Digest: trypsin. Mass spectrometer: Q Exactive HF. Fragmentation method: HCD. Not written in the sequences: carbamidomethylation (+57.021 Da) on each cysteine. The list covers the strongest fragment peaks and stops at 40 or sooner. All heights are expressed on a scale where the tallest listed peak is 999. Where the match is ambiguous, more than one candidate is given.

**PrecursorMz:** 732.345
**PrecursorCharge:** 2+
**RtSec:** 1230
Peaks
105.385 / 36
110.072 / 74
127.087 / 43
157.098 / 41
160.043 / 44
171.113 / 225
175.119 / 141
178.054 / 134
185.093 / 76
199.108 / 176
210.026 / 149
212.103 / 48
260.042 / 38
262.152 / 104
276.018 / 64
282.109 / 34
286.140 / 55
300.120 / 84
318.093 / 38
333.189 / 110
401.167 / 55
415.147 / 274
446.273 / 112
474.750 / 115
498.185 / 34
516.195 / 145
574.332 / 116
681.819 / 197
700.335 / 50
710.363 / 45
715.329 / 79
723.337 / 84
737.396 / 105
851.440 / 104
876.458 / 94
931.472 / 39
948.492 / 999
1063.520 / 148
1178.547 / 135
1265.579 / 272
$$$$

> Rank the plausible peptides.
TPSDDPNYQLASR
Match confidence: 0.99

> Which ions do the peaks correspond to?
y8+	948.49
PSDD internal	415.15
y11+	1265.58
a2+	171.11
y12++	681.82
b2+	199.11
y9+	1063.52
b5+	516.20
y1+	175.12
y10+	1178.55
y5+	574.33
y8++	474.75
y4+	446.27
y3+	333.19
y6+	737.40
y2+	262.15
y7+	851.44
p-H2O++	723.34
PSD internal	300.12
PS internal	185.09
b4+	401.17
b3+	286.14
PN internal	212.10
PS-CO internal	157.10
y8-NH3+	931.47
SDD internal	318.09
PSD-H2O internal	282.11
b5-H2O+	498.19

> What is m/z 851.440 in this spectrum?
m/z 851.440, ion y7+, the last 7 residues (NYQLASR), charge 1+.

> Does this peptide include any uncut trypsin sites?
None present.

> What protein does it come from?
AMP nucleosidase (NITINOP_0483, A0A0S4KM13), residues 95 to 107.